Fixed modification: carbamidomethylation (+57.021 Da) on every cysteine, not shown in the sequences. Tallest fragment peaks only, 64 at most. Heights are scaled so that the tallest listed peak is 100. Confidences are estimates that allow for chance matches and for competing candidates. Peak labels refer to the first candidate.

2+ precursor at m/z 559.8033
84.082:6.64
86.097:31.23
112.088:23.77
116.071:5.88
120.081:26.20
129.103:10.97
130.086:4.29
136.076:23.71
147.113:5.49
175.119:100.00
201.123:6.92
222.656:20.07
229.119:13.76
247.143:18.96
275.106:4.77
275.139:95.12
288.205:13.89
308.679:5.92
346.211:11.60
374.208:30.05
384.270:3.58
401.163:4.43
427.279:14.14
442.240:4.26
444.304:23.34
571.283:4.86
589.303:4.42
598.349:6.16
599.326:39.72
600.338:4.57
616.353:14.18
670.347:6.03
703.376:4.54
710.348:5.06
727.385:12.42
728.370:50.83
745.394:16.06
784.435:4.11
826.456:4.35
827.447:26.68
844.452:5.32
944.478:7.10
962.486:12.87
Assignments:
- 86.097: imm(L/I)
- 112.088: imm(R-NH3)
- 120.081: imm(F)
- 175.119: y1
- 201.123: internal VE-CO
- 229.119: internal VE
- 247.143: a2
- 275.139: b2
- 308.679: y5++
- 346.211: a3
- 374.208: b3
- 427.279: y3-NH3
- 442.240: internal GDLR
- 444.304: y3
- 598.349: y5-H2O
- 599.326: y5-NH3
- 616.353: y5
- 727.385: y6-H2O
- 728.370: y6-NH3
- 745.394: y6
- 826.456: y7-H2O
- 944.478: b8
Sequences that fit:
#1 [+27.9949]-FVVEGDLRR [highly likely]
Mods: formylation on the N-terminus
Formula: C49H79N15O15
Monoisotopic mass: 1117.5880 Da
Matched intensity: 75%
Bond coverage: 5 of 8
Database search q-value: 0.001
Observed mass: 1117.592 Da
Stretches of unproven order: F1-V2, G5-D6, L7-R8

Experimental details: The protease used was trypsin. Fragmentation was done with HCD.